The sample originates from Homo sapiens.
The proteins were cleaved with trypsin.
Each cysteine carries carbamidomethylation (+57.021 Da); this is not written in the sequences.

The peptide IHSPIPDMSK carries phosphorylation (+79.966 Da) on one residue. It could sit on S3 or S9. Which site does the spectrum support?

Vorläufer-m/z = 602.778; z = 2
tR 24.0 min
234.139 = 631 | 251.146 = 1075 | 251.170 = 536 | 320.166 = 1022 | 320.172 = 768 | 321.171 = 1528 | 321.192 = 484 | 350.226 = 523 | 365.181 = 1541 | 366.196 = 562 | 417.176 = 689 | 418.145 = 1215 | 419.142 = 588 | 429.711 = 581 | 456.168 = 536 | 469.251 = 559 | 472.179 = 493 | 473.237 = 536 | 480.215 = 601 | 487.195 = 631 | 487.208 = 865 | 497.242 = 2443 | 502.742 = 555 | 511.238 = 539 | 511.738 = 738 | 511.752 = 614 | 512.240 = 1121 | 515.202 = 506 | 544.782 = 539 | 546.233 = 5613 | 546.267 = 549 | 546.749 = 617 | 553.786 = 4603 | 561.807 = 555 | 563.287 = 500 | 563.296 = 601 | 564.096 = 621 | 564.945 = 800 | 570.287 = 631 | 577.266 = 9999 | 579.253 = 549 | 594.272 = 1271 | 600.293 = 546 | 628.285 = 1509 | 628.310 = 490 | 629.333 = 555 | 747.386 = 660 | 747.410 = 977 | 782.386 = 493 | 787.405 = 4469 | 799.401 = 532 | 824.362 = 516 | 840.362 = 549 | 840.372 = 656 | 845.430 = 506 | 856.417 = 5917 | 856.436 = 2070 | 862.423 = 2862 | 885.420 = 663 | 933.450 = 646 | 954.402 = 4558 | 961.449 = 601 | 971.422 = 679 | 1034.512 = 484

Ion(s) y(3) at 365.181, y(5) at 577.266 and y(7) at 787.405: match for S3, no match for S9. The modified residue is S3: IHS[+79.9663]PIPDMSK.

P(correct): 99%
Fragment annotation: y(3) (365.181), y(4) (480.215), y(5) (577.266), y(7) (787.405), y(8) (954.402), y(9)++ (546.233), b(2) (251.146), b(3) (418.145), b(4) (515.202), b(5) (628.285), b(7) (840.362), b(8) (971.422), y(8)-H3PO4 (856.417), y(9)-H3PO4++ (497.242), b(3)-H3PO4 (320.172), a(4) (487.208), a(5) (600.293), p-H3PO4++ (553.786), p-NH3++ (594.272)